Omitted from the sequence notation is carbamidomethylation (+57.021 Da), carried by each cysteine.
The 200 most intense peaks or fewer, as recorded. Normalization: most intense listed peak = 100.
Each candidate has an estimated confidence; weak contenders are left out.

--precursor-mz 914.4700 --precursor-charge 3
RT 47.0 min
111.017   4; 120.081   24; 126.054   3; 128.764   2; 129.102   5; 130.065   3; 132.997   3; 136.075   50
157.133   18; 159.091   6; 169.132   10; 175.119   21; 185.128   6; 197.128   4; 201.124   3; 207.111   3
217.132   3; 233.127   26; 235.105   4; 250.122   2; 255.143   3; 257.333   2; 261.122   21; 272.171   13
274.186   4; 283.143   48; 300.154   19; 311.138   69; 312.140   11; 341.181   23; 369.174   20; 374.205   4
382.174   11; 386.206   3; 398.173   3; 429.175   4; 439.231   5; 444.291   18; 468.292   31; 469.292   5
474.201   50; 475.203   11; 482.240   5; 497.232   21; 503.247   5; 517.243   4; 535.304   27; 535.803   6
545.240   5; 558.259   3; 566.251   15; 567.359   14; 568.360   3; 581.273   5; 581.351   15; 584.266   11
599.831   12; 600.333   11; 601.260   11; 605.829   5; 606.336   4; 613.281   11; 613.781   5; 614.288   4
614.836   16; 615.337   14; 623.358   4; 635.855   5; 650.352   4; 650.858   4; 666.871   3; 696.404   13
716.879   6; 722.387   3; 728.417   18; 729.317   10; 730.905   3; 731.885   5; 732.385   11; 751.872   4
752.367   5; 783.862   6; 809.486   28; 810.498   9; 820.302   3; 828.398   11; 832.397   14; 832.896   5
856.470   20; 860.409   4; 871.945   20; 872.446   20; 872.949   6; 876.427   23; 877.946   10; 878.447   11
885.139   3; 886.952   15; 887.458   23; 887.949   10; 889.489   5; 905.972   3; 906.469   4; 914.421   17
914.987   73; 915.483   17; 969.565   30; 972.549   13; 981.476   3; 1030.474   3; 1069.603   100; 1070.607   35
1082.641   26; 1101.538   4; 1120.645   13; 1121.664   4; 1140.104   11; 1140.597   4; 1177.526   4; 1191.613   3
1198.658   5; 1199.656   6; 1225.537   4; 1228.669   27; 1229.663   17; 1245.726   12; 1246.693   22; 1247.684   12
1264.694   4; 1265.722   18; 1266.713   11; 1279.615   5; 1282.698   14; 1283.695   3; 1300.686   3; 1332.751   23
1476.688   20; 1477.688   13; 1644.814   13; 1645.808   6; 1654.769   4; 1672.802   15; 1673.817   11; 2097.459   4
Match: ALDYWARPGPFSDPVPYLEVPVPR, 90%
PTMs: none
Chemical formula: C131H189N31O34
Calculated monoisotopic mass: 2740.4013 Da
Bond coverage: 13 of 23
Protein: Alpha-L-iduronidase (IDUA, P35475)
Protein positions: 622-645
Species: Homo sapiens
Residues the ladder does not order: A1-L2, W5-R7, P8-D13, P14-V15, P21-V22
Ions assigned:
* 120.081 = Imm-F
* 136.075 = Imm-Y
* 157.133 = a2
* 159.091 = Imm-W
* 175.119 = y1
* 185.128 = b2
* 255.143 = y2-NH3
* 272.171 = y2
* 300.154 = b3
* 374.205 = int(PYL)
* 468.292 = y4
* 469.292 = y4 M+1
* 503.247 = int(PYLE)
* 535.304 = y9++
* 535.803 = y9++ M+1
* 567.359 = y5
* 568.360 = y5 M+1
* 601.260 = int(PGPFSD)
* 696.404 = y6
* 809.486 = y7
* 828.398 = b15-NH3++
* 876.427 = b7
* 972.549 = y8
* 1069.603 = y9
* 1070.607 = y9 M+1
* 1140.104 = y20++
* 1140.597 = y20++ M+1
* 1265.722 = y11
* 1476.688 = b13
* 1477.688 = b13 M+1
* 1644.814 = a15
* 1645.808 = a15 M+1
* 1672.802 = b15
* 1673.817 = b15 M+1

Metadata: Species sampled: Homo sapiens. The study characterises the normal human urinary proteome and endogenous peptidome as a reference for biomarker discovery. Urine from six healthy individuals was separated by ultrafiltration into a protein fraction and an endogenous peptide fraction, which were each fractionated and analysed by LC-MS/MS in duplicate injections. Sample details: material: urine; clinical group: healthy; extract: protein fraction (ultrafiltration retentate, digested); fraction: fraction 6; method: LC-MS/MS, Q Exactive. The fragments were produced by HCD.